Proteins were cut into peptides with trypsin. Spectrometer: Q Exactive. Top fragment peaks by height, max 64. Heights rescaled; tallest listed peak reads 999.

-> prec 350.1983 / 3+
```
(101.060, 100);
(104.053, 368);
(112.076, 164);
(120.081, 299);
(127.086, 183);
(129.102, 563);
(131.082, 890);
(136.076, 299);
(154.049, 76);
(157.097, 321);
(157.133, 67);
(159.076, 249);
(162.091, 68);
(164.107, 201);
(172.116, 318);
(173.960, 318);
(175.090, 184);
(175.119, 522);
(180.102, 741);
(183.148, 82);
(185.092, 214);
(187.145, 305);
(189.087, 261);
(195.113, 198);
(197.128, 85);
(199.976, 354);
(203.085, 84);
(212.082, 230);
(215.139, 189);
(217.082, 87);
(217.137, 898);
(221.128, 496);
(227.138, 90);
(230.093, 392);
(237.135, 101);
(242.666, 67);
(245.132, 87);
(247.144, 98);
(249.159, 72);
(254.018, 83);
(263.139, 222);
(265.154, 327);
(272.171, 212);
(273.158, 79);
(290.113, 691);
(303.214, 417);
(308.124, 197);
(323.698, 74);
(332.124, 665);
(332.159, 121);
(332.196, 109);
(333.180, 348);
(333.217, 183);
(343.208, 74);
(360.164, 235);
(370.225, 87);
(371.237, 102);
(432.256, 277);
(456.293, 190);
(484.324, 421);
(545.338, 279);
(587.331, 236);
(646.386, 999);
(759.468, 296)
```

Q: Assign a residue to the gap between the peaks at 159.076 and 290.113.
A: Peak-to-peak difference 131.037; matches methionine (M), residue mass 131.040.

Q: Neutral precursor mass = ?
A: 1047.573 Da, the result of (m/z minus 1.00728) times 3.

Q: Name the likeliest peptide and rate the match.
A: SAMITIEKR 99%

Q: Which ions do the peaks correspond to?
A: y(5) = 646.39; a(2) = 131.08; b(3) = 290.11; y(1) = 175.12; y(2) = 303.21; imm M = 104.05; y(6) = 759.47; y(4) = 545.34; y(3) = 432.26; b(2) = 159.08; y(6)-H2O^2 = 371.24; y(5)^2 = 323.70

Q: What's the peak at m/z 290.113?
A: The peak at m/z 290.113 belongs to b(3), i.e. the first 3 residues (SAM), charge 1+.

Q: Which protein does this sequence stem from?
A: adenosine deaminase (AFUA_3G15090, Q4WZ26, Aspergillus fumigatus), residues 41 to 49.